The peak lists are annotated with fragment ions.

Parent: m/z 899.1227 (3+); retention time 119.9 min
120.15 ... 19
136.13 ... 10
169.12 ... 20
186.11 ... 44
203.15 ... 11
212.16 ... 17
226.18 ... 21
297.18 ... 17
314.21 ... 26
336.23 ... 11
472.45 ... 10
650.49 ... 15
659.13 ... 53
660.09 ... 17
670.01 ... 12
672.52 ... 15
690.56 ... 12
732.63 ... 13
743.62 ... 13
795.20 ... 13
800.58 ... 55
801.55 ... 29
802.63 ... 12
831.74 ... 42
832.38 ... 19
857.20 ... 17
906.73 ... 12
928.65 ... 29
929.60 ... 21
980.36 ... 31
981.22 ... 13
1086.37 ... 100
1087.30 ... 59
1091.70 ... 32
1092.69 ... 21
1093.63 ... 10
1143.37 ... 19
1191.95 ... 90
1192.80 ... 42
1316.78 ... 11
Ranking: no reliable match
Observed mass: 2694.346 Da

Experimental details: Proteolytic enzyme: trypsin. Tandem mass spectra were obtained on Orbitrap Fusion by means of HCD fragmentation. Fragment tolerance: 0.5 m/z.